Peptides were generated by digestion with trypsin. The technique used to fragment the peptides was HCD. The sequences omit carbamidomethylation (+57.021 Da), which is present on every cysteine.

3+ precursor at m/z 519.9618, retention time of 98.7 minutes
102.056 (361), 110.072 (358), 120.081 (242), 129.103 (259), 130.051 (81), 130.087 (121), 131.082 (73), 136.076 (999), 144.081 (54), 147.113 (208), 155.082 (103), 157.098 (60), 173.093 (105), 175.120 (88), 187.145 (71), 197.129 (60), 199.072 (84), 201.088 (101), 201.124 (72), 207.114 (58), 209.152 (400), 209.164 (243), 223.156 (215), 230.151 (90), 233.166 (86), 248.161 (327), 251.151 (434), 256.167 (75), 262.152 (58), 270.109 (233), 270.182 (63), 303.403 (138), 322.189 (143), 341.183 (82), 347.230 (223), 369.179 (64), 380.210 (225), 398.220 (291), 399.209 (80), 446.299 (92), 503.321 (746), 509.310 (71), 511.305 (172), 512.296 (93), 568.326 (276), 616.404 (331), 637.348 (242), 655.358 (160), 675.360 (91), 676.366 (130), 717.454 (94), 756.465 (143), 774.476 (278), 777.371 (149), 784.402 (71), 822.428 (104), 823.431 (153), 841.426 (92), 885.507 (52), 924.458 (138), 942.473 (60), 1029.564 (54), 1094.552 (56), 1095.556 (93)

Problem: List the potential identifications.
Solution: HLFIGSEGTLGVVTK, probability 0.99

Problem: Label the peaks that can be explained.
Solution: 102.056 [immonium E]; 110.072 [immonium H]; 120.081 [immonium F]; 129.103 [y1-H2O]; 130.087 [y1-NH3]; 147.113 [y1]; 157.098 [GV internal]; 201.124 [VT internal]; 223.156 [a2]; 230.151 [y2-H2O]; 248.161 [y2]; 251.151 [b2]; 256.167 [GVV internal]; 270.182 [LGV internal]; 347.230 [y3]; 380.210 [b3-H2O]; 398.220 [b3]; 446.299 [y4]; 503.321 [y5]; 511.305 [b4]; 568.326 [b5]; 616.404 [y6]; 637.348 [b6-H2O]; 655.358 [b6]; 717.454 [y7]; 756.465 [y8-H2O]; 774.476 [y8]; 784.402 [b7]; 841.426 [b8]; 885.507 [y9-H2O]; 924.458 [b9-H2O]; 942.473 [b9]; 1029.564 [y11-H2O]

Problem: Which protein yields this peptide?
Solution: D-2-hydroxyglutarate dehydrogenase, mitochondrial (CG3835, A0A0F6QCQ6), residues 267 to 281 (not unique: other genes encoding it, 1).

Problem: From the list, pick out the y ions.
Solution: y1, y2, y3, y4, y5, y6, y7 and y8.